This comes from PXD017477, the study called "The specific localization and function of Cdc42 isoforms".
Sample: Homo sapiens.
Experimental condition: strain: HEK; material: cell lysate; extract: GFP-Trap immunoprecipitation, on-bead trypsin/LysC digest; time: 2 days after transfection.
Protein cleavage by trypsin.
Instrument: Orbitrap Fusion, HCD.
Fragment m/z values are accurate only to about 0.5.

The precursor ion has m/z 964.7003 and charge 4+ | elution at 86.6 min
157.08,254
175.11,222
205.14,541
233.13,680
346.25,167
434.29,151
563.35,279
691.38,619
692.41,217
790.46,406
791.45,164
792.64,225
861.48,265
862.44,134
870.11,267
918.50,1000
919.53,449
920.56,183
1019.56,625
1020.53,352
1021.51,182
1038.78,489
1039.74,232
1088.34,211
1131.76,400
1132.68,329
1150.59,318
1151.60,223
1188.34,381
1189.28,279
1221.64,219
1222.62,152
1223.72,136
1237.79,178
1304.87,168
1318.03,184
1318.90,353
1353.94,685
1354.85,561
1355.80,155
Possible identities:
* TMIGEPMNFVHLTHIGSGEMGAGD[Dehydrated]GLAMTGAVQEQMR (prob. 10%)
* TMIGEPMNFVHLTHIGSGE[Dehydrated]MGAGDGLAMTGAVQEQMR (prob. 10%)
* TMIGEPMNFVHLTHIGS[Dehydrated]GEMGAGDGLAMTGAVQEQMR (prob. 5%)
* TMIGEPMNFVHLT[Dehydrated]HIGSGEMGAGDGLAMTGAVQEQMR (prob. 5%)
The doubt is over which residue is modified.
Neutral mass: 3854.772 Da
Interpreted peaks under the best match:
157.08  y1-H2O
175.11  y1
205.14  a2
233.13  b2
346.25  b3
434.29  y3
563.35  y4
691.38  y5
692.41  y5 isotope
790.46  y6
791.45  y6 isotope
861.48  y7
862.44  y7 isotope
918.50  y8
919.53  y8 isotope
1019.56  y9
1020.53  y9 isotope
1150.59  y10
1151.60  y10 isotope
1221.64  y11
1222.62  y11 isotope
1318.03  b26 2+
1353.94  b27 2+